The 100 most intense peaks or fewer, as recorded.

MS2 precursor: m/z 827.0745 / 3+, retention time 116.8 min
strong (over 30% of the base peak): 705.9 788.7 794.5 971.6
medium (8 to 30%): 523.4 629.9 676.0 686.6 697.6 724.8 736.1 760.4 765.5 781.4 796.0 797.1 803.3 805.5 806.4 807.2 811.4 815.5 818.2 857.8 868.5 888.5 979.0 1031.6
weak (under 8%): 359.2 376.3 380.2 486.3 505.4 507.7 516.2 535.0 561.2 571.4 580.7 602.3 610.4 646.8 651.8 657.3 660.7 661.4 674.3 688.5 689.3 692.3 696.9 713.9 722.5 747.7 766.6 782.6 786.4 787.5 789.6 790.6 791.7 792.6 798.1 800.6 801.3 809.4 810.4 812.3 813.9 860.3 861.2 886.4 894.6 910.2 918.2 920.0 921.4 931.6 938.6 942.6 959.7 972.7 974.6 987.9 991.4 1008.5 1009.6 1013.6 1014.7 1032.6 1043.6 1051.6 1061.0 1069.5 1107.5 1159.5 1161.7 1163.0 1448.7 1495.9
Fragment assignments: prec-H3PO4+++ = 794.5, y11++ = 705.9, b7-H3PO4 = 971.6, b12++ = 806.4, b6 = 888.5, y6 = 868.5, y7 = 1031.6, b11++ = 724.8, b5 = 760.4, b16++ = 979.0, y5 = 781.4, y2 = 523.4, b11-H3PO4++ = 676.0, y13-H3PO4++ = 811.4, y3 = 610.4, y1 = 376.3, y5 M+1 = 782.6, b7-H3PO4 M+1 = 972.7, b11 = 1448.7, y2-H2O = 505.4, b15-H3PO4++ = 886.4, y7 M+1 = 1032.6, b7 = 1069.5, y7-H2O = 1013.6
Leading candidate: [TMT6plex]-ASC[Carbamidomethyl]LVQT[Phospho]PPGQYSGNSFK[TMT6plex]
Estimated probability: 0.99
Elemental formula: C100[13C]8H170N25[15N]2O35PS | Calculated monoisotopic mass: 2478.2020 Da | Explained intensity: 48% | Cleavages seen: 9 of 17 | Organism: Homo sapiens | Measured neutral mass: 2478.202 Da | Order taken from the database: A1-V5, P8-Q11, G14-N15

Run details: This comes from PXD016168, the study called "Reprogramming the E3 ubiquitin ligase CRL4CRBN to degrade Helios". Species sampled: Homo sapiens. The sample: run type: fraction series; strain: Jurkat; material: cells; health: T-cell acute lymphoblastic leukemia cell line; time: 4 hours; tmt channels: vehicle (DMSO) x3, ALV1 1 µM, ALV2 1 µM; fraction: 22. Protease used: trypsin. Note that the data were acquired on Orbitrap Fusion Lumos with CID fragmentation. Low-resolution MS/MS; allow 0.5 m/z on fragment masses.